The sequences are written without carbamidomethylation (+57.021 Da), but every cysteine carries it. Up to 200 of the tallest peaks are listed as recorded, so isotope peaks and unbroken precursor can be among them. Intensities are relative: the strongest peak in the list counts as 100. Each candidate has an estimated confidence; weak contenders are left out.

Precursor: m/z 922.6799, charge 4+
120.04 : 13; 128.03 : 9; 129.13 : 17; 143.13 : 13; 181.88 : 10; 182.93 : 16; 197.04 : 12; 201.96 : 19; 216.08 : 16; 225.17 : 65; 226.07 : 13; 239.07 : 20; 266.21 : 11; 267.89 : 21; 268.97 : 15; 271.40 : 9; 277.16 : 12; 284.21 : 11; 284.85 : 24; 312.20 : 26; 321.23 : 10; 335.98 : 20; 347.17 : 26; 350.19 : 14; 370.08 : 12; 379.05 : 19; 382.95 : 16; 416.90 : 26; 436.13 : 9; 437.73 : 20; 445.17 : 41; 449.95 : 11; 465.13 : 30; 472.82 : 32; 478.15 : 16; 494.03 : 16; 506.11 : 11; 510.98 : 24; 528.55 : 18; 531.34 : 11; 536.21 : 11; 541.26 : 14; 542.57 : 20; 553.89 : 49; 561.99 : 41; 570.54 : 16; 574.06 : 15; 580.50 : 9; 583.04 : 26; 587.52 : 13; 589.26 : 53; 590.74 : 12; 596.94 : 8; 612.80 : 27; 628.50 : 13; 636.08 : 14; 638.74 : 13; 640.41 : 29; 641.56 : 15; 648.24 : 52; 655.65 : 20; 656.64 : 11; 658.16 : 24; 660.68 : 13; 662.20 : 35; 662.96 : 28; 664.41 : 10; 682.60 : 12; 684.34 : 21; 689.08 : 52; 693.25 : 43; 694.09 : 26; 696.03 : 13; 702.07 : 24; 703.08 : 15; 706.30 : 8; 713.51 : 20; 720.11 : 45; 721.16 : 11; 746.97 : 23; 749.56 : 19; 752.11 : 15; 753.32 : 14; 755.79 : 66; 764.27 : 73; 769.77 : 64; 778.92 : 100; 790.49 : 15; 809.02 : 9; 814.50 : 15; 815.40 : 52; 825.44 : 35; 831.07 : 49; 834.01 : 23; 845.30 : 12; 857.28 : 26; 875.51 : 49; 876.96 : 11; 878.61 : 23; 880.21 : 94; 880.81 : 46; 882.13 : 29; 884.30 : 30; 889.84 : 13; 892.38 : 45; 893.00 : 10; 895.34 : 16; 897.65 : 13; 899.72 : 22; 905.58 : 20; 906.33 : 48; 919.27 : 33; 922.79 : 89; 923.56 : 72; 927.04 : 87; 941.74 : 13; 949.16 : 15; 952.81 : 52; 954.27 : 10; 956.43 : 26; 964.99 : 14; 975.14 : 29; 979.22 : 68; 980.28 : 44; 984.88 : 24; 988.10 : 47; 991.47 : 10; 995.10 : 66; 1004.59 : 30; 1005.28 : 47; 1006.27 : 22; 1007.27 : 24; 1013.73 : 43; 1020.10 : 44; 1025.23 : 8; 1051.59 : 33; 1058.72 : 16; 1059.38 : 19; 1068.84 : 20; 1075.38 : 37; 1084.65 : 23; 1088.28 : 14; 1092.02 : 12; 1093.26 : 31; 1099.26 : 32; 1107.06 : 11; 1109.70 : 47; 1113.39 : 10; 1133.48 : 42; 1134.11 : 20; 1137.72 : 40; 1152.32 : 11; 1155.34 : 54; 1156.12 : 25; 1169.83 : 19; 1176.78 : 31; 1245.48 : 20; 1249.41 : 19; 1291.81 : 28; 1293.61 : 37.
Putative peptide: SHGGRPLSNLSSTSSSSHTQQQSSAAQSQAGGNSGSSK
Estimated confidence: 90%
Chemical formula: C143H235N53O62
Precursor error: +1.1 ppm
Matched intensity: 20%
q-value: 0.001
Observed mass: 3686.690 Da
Stretches of unproven order: S1-H2, G3-N9, L10-S11, S12-S14, S15-Q20, A25-Q27, G32-N33, S34-G35, S36-K38
Identified fragments: 197.04 a(2) | 225.17 b(2) | 321.23 y(3) | 465.13 y(5) | 553.89 b(11)²⁺ | 636.08 y(7) | 693.25 y(8) | 755.79 b(22)³⁺ | 764.27 y(9) | 769.77 y(24)³⁺ | 892.38 y(10) | 906.33 b(9) | 979.22 y(11) | 980.28 y(11) iso1 | 1005.28 b(20)²⁺ | 1075.38 b(33)³⁺ | 1133.48 b(22)²⁺ | 1155.34 y(36)³⁺ | 1176.78 b(23)²⁺ | 1249.41 y(14)

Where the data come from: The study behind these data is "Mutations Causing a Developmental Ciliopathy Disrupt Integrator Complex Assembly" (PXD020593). Organisms in this study: Drosophila melanogaster and Homo sapiens. Proteins were digested with trypsin. Measured on Orbitrap Fusion. Fragment masses are of low resolution, good to about 0.5 m/z.